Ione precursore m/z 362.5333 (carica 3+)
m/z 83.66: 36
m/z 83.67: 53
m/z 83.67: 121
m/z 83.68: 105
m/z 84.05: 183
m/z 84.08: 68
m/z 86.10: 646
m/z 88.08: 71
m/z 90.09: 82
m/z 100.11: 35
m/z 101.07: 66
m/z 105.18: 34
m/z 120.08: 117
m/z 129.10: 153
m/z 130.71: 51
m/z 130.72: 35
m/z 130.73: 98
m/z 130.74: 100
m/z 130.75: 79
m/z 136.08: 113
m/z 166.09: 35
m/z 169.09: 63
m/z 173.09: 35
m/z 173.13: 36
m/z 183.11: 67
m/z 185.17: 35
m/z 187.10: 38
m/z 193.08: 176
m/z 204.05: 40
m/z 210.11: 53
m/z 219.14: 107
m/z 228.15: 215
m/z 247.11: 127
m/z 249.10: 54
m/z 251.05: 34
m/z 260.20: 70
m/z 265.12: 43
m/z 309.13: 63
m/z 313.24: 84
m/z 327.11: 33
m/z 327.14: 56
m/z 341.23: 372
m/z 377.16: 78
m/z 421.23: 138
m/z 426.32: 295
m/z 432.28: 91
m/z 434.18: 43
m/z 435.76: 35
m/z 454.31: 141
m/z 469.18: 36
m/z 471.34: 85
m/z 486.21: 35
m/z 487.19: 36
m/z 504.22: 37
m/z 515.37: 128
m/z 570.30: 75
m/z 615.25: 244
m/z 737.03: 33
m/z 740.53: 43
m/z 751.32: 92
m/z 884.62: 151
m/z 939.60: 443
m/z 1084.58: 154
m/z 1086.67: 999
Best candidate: ARILQQHGY (high)
Formula: C48H76N16O13
Calculated monoisotopic mass: 1084.5778 Da
Error: +0.3 ppm
Matched intensity: 33%
Backbone bonds with an ion: 4 of 8
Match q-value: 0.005
Protein match: Arylsulfatase D (ARSD, P51689)
Order not fixed by the main ion series: A1-R2, Q6-Y9
Peak identities: 504.22 (y4), 228.15 (b2), 341.23 (b3), 454.31 (b4), 486.21 (y4-H2O), 487.19 (y4-NH3), 615.25 (y5-NH3), 313.24 (a3), 426.32 (a4), 84.05 (Q-NH3 immonium), 86.10 (L/I immonium), 101.07 (Q immonium), 136.08 (Y immonium)

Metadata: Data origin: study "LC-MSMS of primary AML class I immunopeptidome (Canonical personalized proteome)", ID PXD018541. The specimen is from Homo sapiens. The sample: material: xenograft tumor from NSG mouse; clinical group: acute myeloid leukemia; extract: MHC class I peptides. Take into account that no protease digestion was applied to these peptides. Instrument used: Q Exactive HF.